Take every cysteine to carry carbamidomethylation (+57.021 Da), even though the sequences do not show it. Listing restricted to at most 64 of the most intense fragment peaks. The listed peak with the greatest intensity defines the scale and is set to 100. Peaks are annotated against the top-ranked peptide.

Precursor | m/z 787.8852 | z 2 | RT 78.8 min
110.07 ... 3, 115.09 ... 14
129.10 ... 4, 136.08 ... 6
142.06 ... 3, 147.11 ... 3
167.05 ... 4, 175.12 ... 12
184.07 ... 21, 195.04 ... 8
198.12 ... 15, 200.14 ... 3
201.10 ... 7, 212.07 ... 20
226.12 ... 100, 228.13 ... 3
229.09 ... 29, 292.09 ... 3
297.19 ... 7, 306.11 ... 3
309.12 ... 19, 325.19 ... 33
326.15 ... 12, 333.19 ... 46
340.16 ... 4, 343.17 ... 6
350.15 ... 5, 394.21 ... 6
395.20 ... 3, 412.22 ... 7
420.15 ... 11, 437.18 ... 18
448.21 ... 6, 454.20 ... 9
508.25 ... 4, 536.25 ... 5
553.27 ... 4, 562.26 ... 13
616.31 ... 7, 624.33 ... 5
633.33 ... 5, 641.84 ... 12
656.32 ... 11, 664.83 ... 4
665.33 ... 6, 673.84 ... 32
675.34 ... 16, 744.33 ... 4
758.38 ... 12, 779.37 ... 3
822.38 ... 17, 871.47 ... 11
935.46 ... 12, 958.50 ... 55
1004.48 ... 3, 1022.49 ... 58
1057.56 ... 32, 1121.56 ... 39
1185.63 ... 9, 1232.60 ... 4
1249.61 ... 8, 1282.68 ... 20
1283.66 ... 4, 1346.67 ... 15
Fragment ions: 175.12: y1 +R, 333.19: y3 +GT, 448.21: y4 +D, 562.26: y5 +N, 675.34: y6 +L, 822.38: y7 +M(ox), 935.46: y8 +L, 1022.49: y9 +S, 1121.56: y10 +V, 1249.61: y11 +Q, 1346.67: y12 +P, 673.84: y12++, 229.09: b2 +NN, 326.15: b3 +P, 454.20: b4 +Q, 553.27: b5 +V, 758.38: y7-CH4SO, 871.47: y8-CH4SO, 958.50: y9-CH4SO, 1004.48: y9-H2O, 1057.56: y10-CH4SO, 1185.63: y11-CH4SO, 1232.60: y11-NH3, 616.31: y11-H2O++, 1282.68: y12-CH4SO, 641.84: y12-CH4SO++, 664.83: y12-H2O++, 665.33: y12-NH3++, 212.07: b2-NH3, 309.12: b3-NH3, 437.18: b4-NH3, 536.25: b5-NH3, 201.10: a2, 779.37: p-NH3++, 198.12: internal-PQ-CO, 200.14: internal-QV-CO, 226.12: internal-PQ, 228.13: internal-QV, 325.19: internal-PQV, 340.16: internal-NPQ, 412.22: internal-PQVS
Likeliest peptide: NNPQVSLM(ox)LNDGTR [confident]
Chemical formula: C63H107N21O24S; Mass error: +2.5 ppm; Organism: Caenorhabditis elegans; Precursor neutral mass: 1573.756 Da; Residues whose order the peaks leave open: G12-T13

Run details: Species in the dataset: Caenorhabditis elegans and Homo sapiens. Protease: trypsin. The measurements used Q Exactive HF as the mass spectrometer and HCD for fragmentation.